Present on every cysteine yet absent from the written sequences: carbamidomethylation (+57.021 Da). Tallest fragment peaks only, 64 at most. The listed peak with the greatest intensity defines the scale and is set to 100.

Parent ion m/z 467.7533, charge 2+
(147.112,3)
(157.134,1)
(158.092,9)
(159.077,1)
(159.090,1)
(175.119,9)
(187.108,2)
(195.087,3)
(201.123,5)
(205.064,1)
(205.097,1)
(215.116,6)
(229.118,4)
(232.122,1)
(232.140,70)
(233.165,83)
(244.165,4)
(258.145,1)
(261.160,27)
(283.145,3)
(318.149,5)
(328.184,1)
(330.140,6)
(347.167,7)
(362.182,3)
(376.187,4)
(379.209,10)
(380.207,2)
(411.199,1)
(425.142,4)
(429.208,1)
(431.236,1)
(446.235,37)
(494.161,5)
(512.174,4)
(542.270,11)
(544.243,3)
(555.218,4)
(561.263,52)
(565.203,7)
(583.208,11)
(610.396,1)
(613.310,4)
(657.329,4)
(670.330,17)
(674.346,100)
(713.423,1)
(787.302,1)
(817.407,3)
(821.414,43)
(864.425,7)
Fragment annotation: 674.346 -> y6, 233.165 -> a2, 232.140 -> y2, 561.263 -> y5, 821.414 -> y7, 446.235 -> y4, 261.160 -> b2, 158.092 -> y1-NH3, 175.119 -> y1, 347.167 -> y3, 330.140 -> y3-NH3, 215.116 -> y2-NH3, 201.123 -> internal LD-CO, 376.187 -> internal FLD, 229.118 -> internal LD, 429.208 -> y4-NH3, 328.184 -> internal LDV
Peptide matches:
1. IFLDVDGR: 99%
Modified residues: none
Precursor neutral mass: 933.492 Da

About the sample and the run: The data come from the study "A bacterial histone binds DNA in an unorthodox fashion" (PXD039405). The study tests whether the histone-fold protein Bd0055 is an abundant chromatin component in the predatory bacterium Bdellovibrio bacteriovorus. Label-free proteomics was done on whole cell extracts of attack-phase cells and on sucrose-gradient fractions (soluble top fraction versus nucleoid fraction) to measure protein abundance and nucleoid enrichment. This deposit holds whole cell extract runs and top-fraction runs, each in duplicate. Sample conditions: organism: Bdellovibrio bacteriovorus; material: cells; extract: whole cell extract; method: Q Exactive, HCD, 120 min gradient. Digestion protease: trypsin. Method used for fragmentation: HCD.